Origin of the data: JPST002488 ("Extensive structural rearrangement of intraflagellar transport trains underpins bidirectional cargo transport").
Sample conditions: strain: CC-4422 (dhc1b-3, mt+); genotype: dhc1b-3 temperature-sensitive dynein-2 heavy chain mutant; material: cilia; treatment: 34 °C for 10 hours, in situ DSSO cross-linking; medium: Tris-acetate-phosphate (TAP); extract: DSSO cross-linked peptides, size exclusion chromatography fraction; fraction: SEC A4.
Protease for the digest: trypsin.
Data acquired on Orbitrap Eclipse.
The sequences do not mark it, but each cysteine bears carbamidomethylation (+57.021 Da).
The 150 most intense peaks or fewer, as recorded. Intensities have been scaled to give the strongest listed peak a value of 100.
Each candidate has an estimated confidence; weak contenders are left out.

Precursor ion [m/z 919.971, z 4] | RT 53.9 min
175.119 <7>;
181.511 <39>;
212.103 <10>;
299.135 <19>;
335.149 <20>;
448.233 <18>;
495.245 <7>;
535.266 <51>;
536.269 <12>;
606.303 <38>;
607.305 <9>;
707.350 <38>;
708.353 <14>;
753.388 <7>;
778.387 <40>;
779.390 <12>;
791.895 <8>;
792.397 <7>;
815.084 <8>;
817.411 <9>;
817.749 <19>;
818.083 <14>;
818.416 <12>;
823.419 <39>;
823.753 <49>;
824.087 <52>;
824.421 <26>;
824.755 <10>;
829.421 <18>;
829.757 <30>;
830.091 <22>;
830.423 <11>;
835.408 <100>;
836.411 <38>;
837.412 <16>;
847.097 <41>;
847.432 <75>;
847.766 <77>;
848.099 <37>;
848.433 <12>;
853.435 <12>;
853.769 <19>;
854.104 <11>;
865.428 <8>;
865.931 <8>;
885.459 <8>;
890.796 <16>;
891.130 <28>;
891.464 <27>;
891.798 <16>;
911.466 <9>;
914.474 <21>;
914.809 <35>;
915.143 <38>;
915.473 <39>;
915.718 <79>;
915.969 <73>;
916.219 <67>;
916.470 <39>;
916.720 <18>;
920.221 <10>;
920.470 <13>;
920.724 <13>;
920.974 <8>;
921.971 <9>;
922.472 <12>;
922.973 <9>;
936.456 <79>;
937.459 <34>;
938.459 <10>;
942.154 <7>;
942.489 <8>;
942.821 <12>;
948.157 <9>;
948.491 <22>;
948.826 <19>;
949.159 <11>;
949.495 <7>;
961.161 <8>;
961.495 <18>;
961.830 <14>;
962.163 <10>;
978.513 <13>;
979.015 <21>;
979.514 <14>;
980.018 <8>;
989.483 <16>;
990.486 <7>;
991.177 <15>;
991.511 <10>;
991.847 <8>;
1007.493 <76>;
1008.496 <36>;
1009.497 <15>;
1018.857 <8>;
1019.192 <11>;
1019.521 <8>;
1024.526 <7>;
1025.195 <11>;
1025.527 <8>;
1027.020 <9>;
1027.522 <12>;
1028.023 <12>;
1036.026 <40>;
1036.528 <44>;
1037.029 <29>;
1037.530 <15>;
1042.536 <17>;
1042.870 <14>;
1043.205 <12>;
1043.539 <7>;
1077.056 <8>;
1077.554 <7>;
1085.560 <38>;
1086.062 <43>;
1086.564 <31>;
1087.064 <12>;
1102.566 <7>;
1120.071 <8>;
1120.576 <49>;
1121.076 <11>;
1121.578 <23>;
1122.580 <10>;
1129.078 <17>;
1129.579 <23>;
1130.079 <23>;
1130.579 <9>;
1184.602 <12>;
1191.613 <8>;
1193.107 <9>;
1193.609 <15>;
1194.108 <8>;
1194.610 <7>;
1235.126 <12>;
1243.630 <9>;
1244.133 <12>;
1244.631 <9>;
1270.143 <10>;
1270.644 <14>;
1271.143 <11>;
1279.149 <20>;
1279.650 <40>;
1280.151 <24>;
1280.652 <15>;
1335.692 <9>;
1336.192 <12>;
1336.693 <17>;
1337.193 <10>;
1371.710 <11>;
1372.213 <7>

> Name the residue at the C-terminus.
It is arginine (R).

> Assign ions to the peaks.
175.119: y1+, 335.149: y2+, 448.233: y3+, 535.266: y4+, 606.303: y5+, 707.350: y6+, 778.387: y7+, 835.408: y8+, 936.456: y9+, 1007.493: y10+, 1120.576: y11+, 1191.613: y12+, 495.245: b12+++, 791.895: b13++, 865.428: b14++, 921.971: b15++, 978.513: b16++, 1036.026: b17++, 1085.560: b18++, 1129.078: b19++, 1193.107: b20++, 1243.630: b21++, 829.421: b21+++, 1279.149: b22++, 1335.692: b23++, 890.796: b23+++, 914.474: b24+++, 948.157: b25+++, 1024.526: b28+++, 989.483: y10-H2O+, 1102.566: y11-H2O+, 1027.020: b17-H2O++, 1077.056: b18-NH3++, 1120.071: b19-H2O++, 1184.602: b20-NH3++, 1235.126: b21-NH3++, 1270.143: b22-H2O++, 915.718: precursor-NH3++++, 536.269: y4+ isotope, 607.305: y5+ isotope, 708.353: y6+ isotope, 779.390: y7+ isotope, 792.397: b13++ isotope, 829.757: b21+++ isotope, 830.091: b21+++ 2nd isotope, 830.423: b21+++ 3rd isotope, 836.411: y8+ isotope, 837.412: y8+ 2nd isotope, 865.931: b14++ isotope, 891.130: b23+++ isotope, 891.464: b23+++ 2nd isotope, 891.798: b23+++ 3rd isotope, 914.809: b24+++ isotope, 915.143: b24+++ 2nd isotope, 915.473: b24+++ 3rd isotope, 915.969: precursor-NH3++++ isotope, 916.219: precursor-NH3++++ 2nd isotope, 916.470: precursor-NH3++++ 3rd isotope, 922.472: b15++ isotope, 922.973: b15++ 2nd isotope, 937.459: y9+ isotope, 938.459: y9+ 2nd isotope, 948.491: b25+++ isotope, 948.826: b25+++ 2nd isotope, 949.159: b25+++ 3rd isotope, 979.015: b16++ isotope, 979.514: b16++ 2nd isotope, 980.018: b16++ 3rd isotope, 990.486: y10-H2O+ isotope, 1008.496: y10+ isotope, 1009.497: y10+ 2nd isotope, 1027.522: b17-H2O++ isotope, 1028.023: b17-H2O++ 2nd isotope, 1036.528: b17++ isotope, 1037.029: b17++ 2nd isotope, 1037.530: b17++ 3rd isotope, 1077.554: b18-NH3++ isotope, 1086.062: b18++ isotope, 1086.564: b18++ 2nd isotope, 1087.064: b18++ 3rd isotope, 1121.578: y11+ isotope, 1122.580: y11+ 2nd isotope, 1129.579: b19++ isotope, 1130.079: b19++ 2nd isotope, 1130.579: b19++ 3rd isotope, 1193.609: b20++ isotope, 1194.108: b20++ 2nd isotope, 1194.610: b20++ 3rd isotope, 1244.133: b21++ isotope, 1244.631: b21++ 2nd isotope, 1270.644: b22-H2O++ isotope, 1271.143: b22-H2O++ 2nd isotope, 1279.650: b22++ isotope, 1280.151: b22++ 2nd isotope, 1280.652: b22++ 3rd isotope, 1336.192: b23++ isotope, 1336.693: b23++ 2nd isotope, 1337.193: b23++ 3rd isotope

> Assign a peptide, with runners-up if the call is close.
EYVFRPPMQPTHVFLIDVSQTAIATGATASLCR - 99%

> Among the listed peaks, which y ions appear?
y1, y2, y3, y4, y5, y6, y7, y8, y9, y10, y11 and y12.

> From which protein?
COP-II coat subunit (CHLRE_01g035850v5, A0A2K3E722), residues 469 to 501.